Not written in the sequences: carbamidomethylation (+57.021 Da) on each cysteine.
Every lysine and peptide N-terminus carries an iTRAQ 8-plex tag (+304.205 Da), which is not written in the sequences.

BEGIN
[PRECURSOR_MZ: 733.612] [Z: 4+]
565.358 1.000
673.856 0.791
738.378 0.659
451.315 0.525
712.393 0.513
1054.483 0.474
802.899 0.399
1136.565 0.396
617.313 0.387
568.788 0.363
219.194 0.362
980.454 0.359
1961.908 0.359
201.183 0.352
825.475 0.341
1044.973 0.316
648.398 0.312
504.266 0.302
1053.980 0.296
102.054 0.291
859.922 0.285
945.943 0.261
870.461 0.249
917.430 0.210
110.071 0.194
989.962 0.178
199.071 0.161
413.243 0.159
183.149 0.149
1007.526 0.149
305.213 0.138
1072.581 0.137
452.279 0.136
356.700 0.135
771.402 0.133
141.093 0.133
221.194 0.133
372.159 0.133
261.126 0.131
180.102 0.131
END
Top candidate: FM(ox)ATVHEPIEENDGSELM(ox)NK, near certain
Molecular formula: C111[13C]14H199N31[15N]2O43S2
Cleavages seen: 16 of 19
Observed mass: 2930.419 Da
Order taken from the database: M2-T4, S15-E16
Explained peaks:
immonium E	102.05
immonium H	110.07
LM(ox) internal	261.13
intact tag	305.21
y3++	356.70
y4++	413.24
y1	451.32
b1	452.28
b6++	504.27
y2	565.36
b7++	568.79
b8++	617.31
y3-CH4SO	648.40
b9++	673.86
y3	712.39
b10++	738.38
b4	771.40
b11++	802.90
y4	825.48
b12++	859.92
b5	870.46
b13++	917.43
b14++	945.94
b15-H2O++	980.45
b6	1007.53
b16-H2O++	1044.97
b16++	1053.98
b16++ 13C	1054.48
b7-CH4SO	1072.58
b7	1136.57

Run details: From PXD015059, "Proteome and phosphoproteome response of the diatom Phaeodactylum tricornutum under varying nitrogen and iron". Species: Phaeodactylum tricornutum. The diatom Phaeodactylum tricornutum was grown under varying iron levels over a diel cycle, or under short-term nitrogen changes with different nitrogen sources. The proteome and phosphoproteome were profiled with iTRAQ labelling to find phosphorylation changes tied to nutrient status. Sample conditions: material: cells; fraction: fraction 1. Run on LTQ Orbitrap Velos.